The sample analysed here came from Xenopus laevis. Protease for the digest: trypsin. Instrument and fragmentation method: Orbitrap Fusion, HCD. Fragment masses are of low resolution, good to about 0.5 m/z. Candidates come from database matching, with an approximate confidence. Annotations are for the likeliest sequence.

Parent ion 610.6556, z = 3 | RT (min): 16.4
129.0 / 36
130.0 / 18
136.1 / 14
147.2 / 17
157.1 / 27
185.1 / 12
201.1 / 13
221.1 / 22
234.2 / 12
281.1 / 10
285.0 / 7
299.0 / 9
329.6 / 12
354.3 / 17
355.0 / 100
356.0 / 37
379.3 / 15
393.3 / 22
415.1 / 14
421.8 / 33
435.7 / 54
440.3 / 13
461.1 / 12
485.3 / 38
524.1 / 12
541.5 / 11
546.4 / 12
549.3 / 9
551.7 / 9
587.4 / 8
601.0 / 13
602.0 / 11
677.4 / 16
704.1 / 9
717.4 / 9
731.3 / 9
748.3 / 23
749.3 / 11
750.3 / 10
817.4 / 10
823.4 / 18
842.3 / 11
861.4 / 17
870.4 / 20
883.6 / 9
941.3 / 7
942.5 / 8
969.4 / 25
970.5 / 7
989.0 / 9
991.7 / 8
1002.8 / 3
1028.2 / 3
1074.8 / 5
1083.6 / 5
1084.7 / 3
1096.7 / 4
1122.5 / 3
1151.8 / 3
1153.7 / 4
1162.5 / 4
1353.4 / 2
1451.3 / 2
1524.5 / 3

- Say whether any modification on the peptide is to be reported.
  Nope.

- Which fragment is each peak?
  147.2 y1 +K, 234.2 y2 +S, 677.4 y6, 748.3 y7 +A, 861.4 y8 +L, 823.4 y14++, 549.3 y14+++, 185.1 b2 +AL, 354.3 b6++, 870.4 b7 +Y, 435.7 b7++, 969.4 b8 +V, 485.3 b8++, 1153.7 b10 +LA, 129.0 y1-H2O, 731.3 y7-NH3, 942.5 y9-H2O, 157.1 a2, 136.1 imm. Y, 749.3 y7 13C, 970.5 b8 13C

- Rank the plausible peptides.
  {"ALHDRNYVLASENLSK": "99%"}

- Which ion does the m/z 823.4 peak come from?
  That's y14++ at m/z 823.4, in other words the last 14 residues (HDRNYVLASENLSK), charge 2+.

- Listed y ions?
  y1, y2, y6, y7, y8 and y14.

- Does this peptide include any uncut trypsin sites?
  The sequence shows 1: after R5.

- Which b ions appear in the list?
  b2, b6, b7, b8 and b10.